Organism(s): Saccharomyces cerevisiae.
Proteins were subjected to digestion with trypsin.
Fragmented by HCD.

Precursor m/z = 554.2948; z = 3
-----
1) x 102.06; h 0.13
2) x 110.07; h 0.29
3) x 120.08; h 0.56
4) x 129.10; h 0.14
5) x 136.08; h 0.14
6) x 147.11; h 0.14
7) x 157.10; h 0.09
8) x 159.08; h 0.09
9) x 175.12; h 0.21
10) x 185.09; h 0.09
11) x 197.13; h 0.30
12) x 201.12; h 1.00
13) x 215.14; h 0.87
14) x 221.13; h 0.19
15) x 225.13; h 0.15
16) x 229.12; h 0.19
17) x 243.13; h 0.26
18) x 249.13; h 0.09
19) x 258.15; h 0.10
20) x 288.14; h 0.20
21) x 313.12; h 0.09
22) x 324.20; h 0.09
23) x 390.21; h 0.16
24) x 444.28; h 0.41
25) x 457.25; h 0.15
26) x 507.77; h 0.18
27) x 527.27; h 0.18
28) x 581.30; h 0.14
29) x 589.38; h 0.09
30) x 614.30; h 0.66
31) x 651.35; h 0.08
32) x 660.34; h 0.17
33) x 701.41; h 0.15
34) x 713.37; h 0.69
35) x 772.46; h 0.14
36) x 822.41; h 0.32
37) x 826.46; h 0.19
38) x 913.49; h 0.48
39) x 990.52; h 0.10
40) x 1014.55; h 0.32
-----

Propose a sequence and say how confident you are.
ELVGTFTSLVSHSQR
Reliability: 99%
Competing matches: none

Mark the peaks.
m/z 175.12: y1
m/z 390.21: y3
m/z 527.27: y4
m/z 614.30: y5
m/z 713.37: y6
m/z 826.46: y7
m/z 913.49: y8
m/z 457.25: y8++
m/z 1014.55: y9
m/z 507.77: y9++
m/z 581.30: y10++
m/z 660.34: y12++
m/z 243.13: b2
m/z 651.35: y12-H2O++
m/z 225.13: b2-H2O
m/z 324.20: b3-H2O
m/z 102.06: a1
m/z 215.14: a2
m/z 129.10: int VG-CO
m/z 157.10: int VG
m/z 159.08: int GT
m/z 201.12: int SL
m/z 221.13: int TF-CO
m/z 249.13: int TF
m/z 258.15: int VGT
m/z 110.07: imm H
m/z 120.08: imm F